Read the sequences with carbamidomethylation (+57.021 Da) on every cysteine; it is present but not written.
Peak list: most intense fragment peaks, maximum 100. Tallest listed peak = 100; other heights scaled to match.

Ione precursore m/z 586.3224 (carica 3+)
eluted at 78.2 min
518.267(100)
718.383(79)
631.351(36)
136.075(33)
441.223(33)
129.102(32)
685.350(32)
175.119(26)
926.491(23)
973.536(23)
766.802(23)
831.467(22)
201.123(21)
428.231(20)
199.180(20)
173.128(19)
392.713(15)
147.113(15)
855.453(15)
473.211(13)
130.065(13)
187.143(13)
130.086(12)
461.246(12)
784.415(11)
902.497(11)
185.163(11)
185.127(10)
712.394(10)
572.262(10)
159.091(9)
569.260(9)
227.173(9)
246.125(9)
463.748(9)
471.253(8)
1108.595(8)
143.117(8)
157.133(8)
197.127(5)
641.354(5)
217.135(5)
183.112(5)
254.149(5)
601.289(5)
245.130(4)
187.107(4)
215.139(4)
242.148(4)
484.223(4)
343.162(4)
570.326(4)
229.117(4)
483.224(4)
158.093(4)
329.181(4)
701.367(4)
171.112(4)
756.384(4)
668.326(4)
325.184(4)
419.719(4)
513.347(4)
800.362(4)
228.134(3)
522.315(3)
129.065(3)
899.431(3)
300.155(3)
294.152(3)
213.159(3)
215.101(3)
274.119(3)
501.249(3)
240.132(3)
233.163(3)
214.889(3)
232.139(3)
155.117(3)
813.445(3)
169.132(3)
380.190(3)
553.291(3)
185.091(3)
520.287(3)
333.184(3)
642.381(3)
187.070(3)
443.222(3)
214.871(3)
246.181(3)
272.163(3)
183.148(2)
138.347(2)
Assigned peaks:
  143.117 internal VA-CO
  157.133 internal AL-CO
  158.093 y1-NH3
  171.112 internal VA
  173.128 internal LS-CO
  175.119 y1
  183.112 internal LS-H2O
  185.127 internal AL
  185.163 internal LV-CO
  187.107 a2
  201.123 internal LS
  213.159 internal LV
  215.101 b2
  228.134 internal NL
  232.139 y2
  242.148 internal VAA
  325.184 b3-H2O
  333.184 y3
  343.162 internal DNL
  392.713 b7 2+
  419.719 b8-NH3 2+
  428.231 b8 2+
  461.246 y4
  463.748 b9 2+
  471.253 internal KDNL
  518.267 y5
  520.287 b10 2+
  572.262 b5
  631.351 y6
  668.326 b6-NH3
  685.350 b6
  718.383 y7
  784.415 b7
  813.445 y8-H2O
  831.467 y8
  855.453 b8
  902.497 y9
  926.491 b9
  973.536 y10
  1108.595 b11-H2O
Potential peptides:
* DVKDNLVAALSIGQTGR: near certain
PTMs: none | Monoisotopic mass: 1755.9479 Da | Matched intensity: 60% | Backbone bonds with an ion: 13 of 16 | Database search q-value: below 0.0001 | Precursor neutral mass: 1755.945 Da | Order not fixed by the main ion series: D1-V2, K3-N5

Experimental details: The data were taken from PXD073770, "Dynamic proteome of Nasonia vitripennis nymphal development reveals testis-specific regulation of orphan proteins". The sample was taken from Nasonia vitripennis. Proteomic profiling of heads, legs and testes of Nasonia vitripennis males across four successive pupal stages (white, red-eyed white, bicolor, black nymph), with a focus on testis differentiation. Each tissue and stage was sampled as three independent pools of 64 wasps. The protease here was trypsin. Spectra were acquired on Q Exactive HF.